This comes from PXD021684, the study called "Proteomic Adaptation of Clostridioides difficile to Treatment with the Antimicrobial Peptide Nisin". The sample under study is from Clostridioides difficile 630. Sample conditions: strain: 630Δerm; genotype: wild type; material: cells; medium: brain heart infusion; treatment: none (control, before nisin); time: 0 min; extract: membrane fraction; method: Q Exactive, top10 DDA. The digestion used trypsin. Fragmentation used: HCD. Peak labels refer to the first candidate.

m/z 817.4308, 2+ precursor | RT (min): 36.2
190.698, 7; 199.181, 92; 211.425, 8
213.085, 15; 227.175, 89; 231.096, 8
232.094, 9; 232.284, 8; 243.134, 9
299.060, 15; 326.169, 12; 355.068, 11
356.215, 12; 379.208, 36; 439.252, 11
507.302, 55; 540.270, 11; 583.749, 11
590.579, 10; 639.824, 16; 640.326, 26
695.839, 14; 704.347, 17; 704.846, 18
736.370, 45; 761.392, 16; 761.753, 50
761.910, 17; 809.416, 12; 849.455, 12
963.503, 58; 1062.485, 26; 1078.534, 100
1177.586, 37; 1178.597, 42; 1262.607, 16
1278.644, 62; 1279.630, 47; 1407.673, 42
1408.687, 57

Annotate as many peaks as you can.
m/z 1078.534: y9
m/z 199.181: a2
m/z 227.175: b2
m/z 1278.644: y11
m/z 963.503: y8
m/z 1408.687: y12+i
m/z 507.302: y4
m/z 736.370: y6
m/z 1178.597: y10+i
m/z 1407.673: y12
m/z 1177.586: y10
m/z 379.208: y3
m/z 704.846: y12²⁺+i
m/z 704.347: y12²⁺
m/z 639.824: y11²⁺
m/z 213.085: internal ET-H2O
m/z 695.839: y12-NH3²⁺
m/z 849.455: y7
m/z 356.215: b3
m/z 439.252: b4-H2O
m/z 243.134: internal LE
m/z 231.096: internal ET

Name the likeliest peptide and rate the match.
#1 ILETVDNLNDKGFR | 99%

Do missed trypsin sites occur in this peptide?
No cut occurred after K11, so the count is 1.

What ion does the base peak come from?
It is y9 at m/z 1078.534: the last 9 residues (DNLNDKGFR), charge 1+.

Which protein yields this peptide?
Magnesium-transporting ATPase, P-type 1 (mgtA, Q180M0), residues 497 to 510.